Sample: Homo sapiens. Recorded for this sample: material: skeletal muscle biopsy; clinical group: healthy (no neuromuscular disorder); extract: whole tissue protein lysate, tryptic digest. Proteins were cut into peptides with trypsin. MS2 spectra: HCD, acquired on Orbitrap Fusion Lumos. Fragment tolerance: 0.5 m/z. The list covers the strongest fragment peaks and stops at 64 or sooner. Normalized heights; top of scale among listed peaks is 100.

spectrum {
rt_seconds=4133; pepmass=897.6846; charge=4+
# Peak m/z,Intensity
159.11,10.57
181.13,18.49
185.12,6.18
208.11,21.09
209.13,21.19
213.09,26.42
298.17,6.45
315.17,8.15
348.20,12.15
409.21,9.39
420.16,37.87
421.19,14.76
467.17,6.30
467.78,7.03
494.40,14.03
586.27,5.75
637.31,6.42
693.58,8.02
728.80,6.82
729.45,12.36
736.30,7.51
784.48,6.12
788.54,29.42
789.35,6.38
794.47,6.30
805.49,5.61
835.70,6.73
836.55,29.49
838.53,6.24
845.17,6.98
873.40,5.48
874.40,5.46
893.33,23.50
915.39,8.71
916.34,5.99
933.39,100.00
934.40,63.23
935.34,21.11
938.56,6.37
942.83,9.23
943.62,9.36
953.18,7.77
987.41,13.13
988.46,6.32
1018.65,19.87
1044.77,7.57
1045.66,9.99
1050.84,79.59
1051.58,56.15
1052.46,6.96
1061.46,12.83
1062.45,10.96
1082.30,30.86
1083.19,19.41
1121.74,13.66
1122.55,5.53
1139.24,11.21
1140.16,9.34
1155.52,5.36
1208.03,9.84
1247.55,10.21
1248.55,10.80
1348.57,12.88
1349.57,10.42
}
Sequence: QPPDPPVDVEVHN(deam)PTAEAMTITWKPPLYDGGSK (0.60); QPPDPPVDVEVHNPTAEAMTITWKPPLYDGGSK isolated at M+1 (0.10)
The 1 Da shift has two readings: isotope or deamidation.
Observed mass: 3586.709 Da
Peak labels for the leading candidate: 348.20 y4+; 836.55 y8+; 933.39 y9+; 467.17 y9++; 1061.46 y10+; 1247.55 y11+; 1348.57 y12+; 1082.30 y20++; 1208.03 y22++; 953.18 y26+++; 1018.65 y28+++; 1050.84 y29+++; 1121.74 y31+++; 915.39 y9-H2O+; 938.56 y17-H2O++; 1248.55 y23-H2O++; 208.11 b2-H2O+; 209.13 b2-NH3+; 420.16 b4-H2O+; 1155.52 b11-H2O+; 893.33 parent-H2O++++; 159.11 Imm-W; 421.19 b4-H2O+ 13C; 934.40 y9+ 13C; 1062.45 y10+ 13C; 1349.57 y12+ 13C